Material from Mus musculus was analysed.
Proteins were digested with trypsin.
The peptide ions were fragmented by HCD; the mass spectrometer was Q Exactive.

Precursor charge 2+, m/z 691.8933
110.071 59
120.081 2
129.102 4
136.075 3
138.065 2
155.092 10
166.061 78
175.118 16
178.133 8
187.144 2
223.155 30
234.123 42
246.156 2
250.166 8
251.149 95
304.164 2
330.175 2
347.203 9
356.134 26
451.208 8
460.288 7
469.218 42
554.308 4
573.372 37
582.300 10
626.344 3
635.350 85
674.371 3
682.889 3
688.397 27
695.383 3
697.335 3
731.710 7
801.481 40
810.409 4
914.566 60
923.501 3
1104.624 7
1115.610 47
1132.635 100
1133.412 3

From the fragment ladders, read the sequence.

Precursor at m/z 691.8933 and 2+, hence neutral mass 1381.772 Da.

The y series is read from the C-terminus and starts from water plus a proton (19.018):
y1 175.118: +156.100 = R
y2 246.156: +71.038 = A
y3 347.203: +101.047 = T
y4 460.288: +113.085 = L/I
y5 573.372: +113.084 = L/I
y6 688.397: +115.025 = D
y7 801.481: +113.084 = L/I
y8 914.566: +113.085 = L/I
y(n) 1132.635: +218.069 = a gap, perhaps A + M(+15.99), or M + S
Spacing between the final y ion and MH+: 250.14 = a gap, perhaps H + L/I

b ladder (N-terminus first), start = proton (1.007):
b2 251.149: +250.142 = a gap, perhaps H + L/I
b(n) 469.218: +218.069 = a gap, perhaps A + M(+15.99), or M + S
b(n) 582.300: +113.082 = L/I
b(n) 695.383: +113.083 = L/I
b(n) 810.409: +115.026 = D
b(n) 923.501: +113.092 = L/I

Combined: (250.142 Da)(218.069 Da)LLDLLTAR. These steps give only the mass of each gap. L = Leu or Ile.

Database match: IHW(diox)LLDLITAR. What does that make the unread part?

250.142 Da is IH, whose residues add up to 250.143.
218.069 Da is W(diox), whose residues add up to 218.069.
Its calculated mass is 1381.772 Da, and the precursor gives 1381.772.

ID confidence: 0.90
Peak identities: [(110.071, "Imm-H"), (175.118, "y(1)+"), (223.155, "a(2)+"), (246.156, "y(2)+"), (251.149, "b(2)+"), (330.175, "y(3)-NH3+"), (347.203, "y(3)+"), (356.134, "int(HW(diox))"), (451.208, "b(3)-H2O+"), (460.288, "y(4)+"), (469.218, "b(3)+"), (554.308, "a(4)+"), (573.372, "y(5)+"), (582.300, "b(4)+"), (626.344, "y(10)-H2O++"), (635.350, "y(10)++"), (682.889, "parent-H2O++"), (688.397, "y(6)+"), (695.383, "b(5)+"), (801.481, "y(7)+"), (810.409, "b(6)+"), (914.566, "y(8)+"), (923.501, "b(7)+"), (1115.610, "y(9)-NH3+"), (1132.635, "y(9)+")]